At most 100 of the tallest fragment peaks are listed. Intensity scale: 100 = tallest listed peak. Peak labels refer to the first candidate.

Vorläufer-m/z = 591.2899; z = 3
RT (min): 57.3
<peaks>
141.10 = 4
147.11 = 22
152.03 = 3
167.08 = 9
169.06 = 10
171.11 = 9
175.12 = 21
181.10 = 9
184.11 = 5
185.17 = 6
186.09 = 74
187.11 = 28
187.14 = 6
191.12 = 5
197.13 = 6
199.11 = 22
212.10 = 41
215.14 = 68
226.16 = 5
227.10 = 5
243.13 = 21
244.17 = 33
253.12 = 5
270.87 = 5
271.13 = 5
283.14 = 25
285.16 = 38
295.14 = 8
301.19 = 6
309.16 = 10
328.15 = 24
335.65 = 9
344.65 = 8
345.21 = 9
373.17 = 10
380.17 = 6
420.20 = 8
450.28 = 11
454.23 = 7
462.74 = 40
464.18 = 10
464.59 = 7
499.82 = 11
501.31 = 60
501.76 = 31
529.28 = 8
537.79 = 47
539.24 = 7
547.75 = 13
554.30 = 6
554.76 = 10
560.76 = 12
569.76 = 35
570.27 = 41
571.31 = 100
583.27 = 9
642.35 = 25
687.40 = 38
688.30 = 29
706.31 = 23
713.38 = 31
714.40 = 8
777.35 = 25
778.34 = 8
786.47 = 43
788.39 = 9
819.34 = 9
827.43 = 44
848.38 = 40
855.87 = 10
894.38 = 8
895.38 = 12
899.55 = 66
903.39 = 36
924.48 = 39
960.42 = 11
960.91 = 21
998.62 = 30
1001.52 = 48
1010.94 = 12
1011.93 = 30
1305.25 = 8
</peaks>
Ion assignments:
147.11  y1
244.17  y2
345.21  y3
571.31  y5
642.35  y6
713.38  y7
827.43  y8
924.48  y9
462.74  y9(2+)
373.17  b3
706.31  b6
848.38  b8
226.16  y2-18
454.23  y9-17(2+)
227.10  b2-17
688.30  b6-18
344.65  b6-18(2+)
380.17  b7-18(2+)
283.14  int(APN)
328.15  int(PET)
Putative IDs:
  K(cm)GEMTTAAPNAAPETPK, more likely than not

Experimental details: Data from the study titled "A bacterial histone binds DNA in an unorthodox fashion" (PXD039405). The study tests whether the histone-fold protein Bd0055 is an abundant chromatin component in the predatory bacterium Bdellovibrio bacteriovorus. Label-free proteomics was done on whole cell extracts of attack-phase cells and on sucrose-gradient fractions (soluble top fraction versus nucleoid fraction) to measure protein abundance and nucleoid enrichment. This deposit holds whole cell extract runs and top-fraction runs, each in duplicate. Sample conditions: organism: Bdellovibrio bacteriovorus; material: cells; extract: whole cell extract; method: Q Exactive, HCD, 120 min gradient. enzyme=trypsin. Tandem mass spectra were obtained by HCD.